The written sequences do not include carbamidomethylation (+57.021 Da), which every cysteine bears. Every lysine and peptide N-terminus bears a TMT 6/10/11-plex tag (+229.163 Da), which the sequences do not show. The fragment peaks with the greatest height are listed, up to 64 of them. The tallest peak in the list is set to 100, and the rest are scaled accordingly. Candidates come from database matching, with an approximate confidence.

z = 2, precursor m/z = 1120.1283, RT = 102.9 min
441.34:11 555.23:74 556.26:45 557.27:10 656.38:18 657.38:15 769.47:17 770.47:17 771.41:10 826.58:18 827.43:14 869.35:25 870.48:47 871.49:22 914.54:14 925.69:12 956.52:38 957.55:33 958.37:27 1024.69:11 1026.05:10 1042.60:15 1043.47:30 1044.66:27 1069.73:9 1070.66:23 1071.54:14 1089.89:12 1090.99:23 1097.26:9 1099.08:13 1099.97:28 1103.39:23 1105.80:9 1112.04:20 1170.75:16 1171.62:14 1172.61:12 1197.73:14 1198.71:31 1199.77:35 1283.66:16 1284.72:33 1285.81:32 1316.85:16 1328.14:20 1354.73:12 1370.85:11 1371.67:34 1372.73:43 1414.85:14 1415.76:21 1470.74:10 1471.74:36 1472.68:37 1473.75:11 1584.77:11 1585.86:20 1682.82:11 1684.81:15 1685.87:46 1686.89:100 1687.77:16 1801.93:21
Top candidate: PLDTLGSEGALSPGGVASLLR
Chance of being right: 0.90
Modified residues: only the fixed ones | Precursor error: -0.1 ppm | Cleavages seen: 8 of 20 | Residues whose order the peaks leave open: P1-D3, S7-E8, G9-A10, P13-R21
What each peak is:
441.34 11 ?
555.23 74 b3
556.26 45 ?
557.27 10 ?
656.38 18 b4
657.38 15 ?
769.47 17 b5
770.47 17 ?
771.41 10 ?
826.58 18 b6
827.43 14 ?
869.35 25 y9
870.48 47 ?
871.49 22 ?
914.54 14 ?
925.69 12 ?
956.52 38 y10
957.55 33 ?
958.37 27 ?
1024.69 11 b8-H2O
1026.05 10 ?
1042.60 15 b8
1043.47 30 ?
1044.66 27 ?
1069.73 9 y11
1070.66 23 ?
1071.54 14 ?
1089.89 12 ?
1090.99 23 ?
1097.26 9 ?
1099.08 13 ?
1099.97 28 ?
1103.39 23 ?
1105.80 9 ?
1112.04 20 ?
1170.75 16 b10
1171.62 14 b10 isotope
1172.61 12 ?
1197.73 14 y13
1198.71 31 ?
1199.77 35 ?
1283.66 16 b11
1284.72 33 ?
1285.81 32 ?
1316.85 16 ?
1328.14 20 ?
1354.73 12 ?
1370.85 11 b12
1371.67 34 ?
1372.73 43 ?
1414.85 14 ?
1415.76 21 ?
1470.74 10 y16
1471.74 36 ?
1472.68 37 ?
1473.75 11 ?
1584.77 11 ?
1585.86 20 ?
1682.82 11 ?
1684.81 15 y18
1685.87 46 ?
1686.89 100 ?
1687.77 16 ?
1801.93 21 ?

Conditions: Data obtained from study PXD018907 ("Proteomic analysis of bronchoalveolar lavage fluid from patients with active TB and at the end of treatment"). The material is from Homo sapiens. Conditions of this sample: material: bronchoalveolar lavage fluid supernatant; mixed groups: active TB pretreatment and end of treatment in one TMT set; extract: albumin and IgG depleted, C18 StageTip fractionated peptides; fraction: fraction 7. Digest: trypsin. The instrument in this experiment was Orbitrap Fusion Lumos; ions were fragmented by CID. Fragments were measured at unit resolution, so match them within 0.5 m/z.